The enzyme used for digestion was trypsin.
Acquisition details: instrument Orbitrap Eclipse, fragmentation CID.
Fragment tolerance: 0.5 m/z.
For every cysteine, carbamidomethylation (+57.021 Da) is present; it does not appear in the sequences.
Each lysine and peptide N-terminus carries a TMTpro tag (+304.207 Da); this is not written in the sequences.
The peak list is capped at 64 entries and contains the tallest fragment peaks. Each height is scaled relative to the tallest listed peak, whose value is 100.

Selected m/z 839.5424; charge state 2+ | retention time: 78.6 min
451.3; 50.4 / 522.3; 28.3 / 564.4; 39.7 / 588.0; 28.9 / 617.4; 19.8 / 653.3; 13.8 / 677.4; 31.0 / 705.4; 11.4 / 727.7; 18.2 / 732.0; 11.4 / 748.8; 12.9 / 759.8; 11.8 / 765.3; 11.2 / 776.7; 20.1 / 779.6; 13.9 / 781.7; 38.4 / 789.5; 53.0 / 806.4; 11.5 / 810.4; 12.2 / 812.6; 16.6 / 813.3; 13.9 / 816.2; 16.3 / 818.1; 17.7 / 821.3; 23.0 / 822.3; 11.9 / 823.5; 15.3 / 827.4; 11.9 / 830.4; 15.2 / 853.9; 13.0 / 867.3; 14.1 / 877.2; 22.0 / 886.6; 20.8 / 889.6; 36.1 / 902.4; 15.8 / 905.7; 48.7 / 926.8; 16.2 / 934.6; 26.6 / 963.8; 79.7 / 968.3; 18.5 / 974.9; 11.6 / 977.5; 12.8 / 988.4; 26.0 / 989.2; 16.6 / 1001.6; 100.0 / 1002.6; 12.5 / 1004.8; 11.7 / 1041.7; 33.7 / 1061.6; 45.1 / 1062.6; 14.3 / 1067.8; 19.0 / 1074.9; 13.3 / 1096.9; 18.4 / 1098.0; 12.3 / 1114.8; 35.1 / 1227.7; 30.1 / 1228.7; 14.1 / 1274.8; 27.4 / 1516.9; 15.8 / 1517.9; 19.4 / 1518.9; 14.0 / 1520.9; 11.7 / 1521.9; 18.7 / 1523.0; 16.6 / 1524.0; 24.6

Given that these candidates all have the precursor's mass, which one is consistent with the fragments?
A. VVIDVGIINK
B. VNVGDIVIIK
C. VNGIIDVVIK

Best fit: B

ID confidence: confident, 99%
Ions assigned:
mz,ion
451.3,y1+ +K
564.4,y2+ +I
677.4,y3+ +I
776.7,y4+ +V
889.6,y5+ +I
1061.6,y7+ +GD
1274.8,y9+ +NV
617.4,b3+ +VNV
789.5,b5+ +GD
902.4,b6+ +I
1001.6,b7+ +V
1114.8,b8+ +I
1227.7,b9+ +I
830.4,precursor-H2O++
1002.6,b7+ iso1
1062.6,y7+ iso1
1228.7,b9+ iso1